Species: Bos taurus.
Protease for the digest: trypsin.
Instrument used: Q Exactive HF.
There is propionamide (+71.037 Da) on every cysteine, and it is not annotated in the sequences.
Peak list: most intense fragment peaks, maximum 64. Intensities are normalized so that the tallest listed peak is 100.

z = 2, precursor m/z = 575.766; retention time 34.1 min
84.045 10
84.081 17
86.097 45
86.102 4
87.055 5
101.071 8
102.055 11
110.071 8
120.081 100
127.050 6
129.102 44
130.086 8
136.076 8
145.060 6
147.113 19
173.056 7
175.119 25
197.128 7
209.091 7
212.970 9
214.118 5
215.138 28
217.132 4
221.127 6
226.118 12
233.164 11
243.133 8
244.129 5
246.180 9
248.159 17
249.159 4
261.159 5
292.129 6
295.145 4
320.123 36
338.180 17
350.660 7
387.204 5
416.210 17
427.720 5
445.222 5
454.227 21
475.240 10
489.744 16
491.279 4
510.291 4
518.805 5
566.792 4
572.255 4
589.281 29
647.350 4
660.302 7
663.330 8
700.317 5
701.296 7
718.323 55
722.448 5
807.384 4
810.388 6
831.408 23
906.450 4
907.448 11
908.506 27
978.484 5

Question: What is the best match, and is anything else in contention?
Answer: GDFLENHYR - 0.99

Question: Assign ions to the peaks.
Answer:
| m/z | ion |
|---|---|
| 84.045 | immonium E-18 |
| 86.097 | immonium L/I |
| 87.055 | immonium N |
| 102.055 | immonium E |
| 110.071 | immonium H |
| 120.081 | immonium F |
| 136.076 | immonium Y |
| 145.060 | a(2) |
| 173.056 | b(2) |
| 175.119 | y(1) |
| 215.138 | internal LE-28 |
| 233.164 | internal FL-28 |
| 243.133 | internal LE |
| 261.159 | internal FL |
| 292.129 | a(3) |
| 295.145 | y(4)^2 |
| 320.123 | b(3) |
| 338.180 | y(2) |
| 350.660 | y(5)-18^2 |
| 416.210 | y(6)^2 |
| 475.240 | y(3) |
| 489.744 | y(7)^2 |
| 572.255 | y(4)-17 |
| 589.281 | y(4) |
| 700.317 | y(5)-18 |
| 701.296 | y(5)-17 |
| 718.323 | y(5) |
| 831.408 | y(6) |
| 978.484 | y(7) |

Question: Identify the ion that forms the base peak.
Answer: The ion observed at m/z 120.081 is immonium F. It represents the immonium ion of phenylalanine.

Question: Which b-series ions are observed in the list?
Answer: b2 and b3.

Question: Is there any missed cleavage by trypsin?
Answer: The peptide contains none.

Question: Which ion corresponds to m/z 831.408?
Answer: The signal at m/z 831.408 is annotated y(6): the last 6 residues (LENHYR), charge 1+.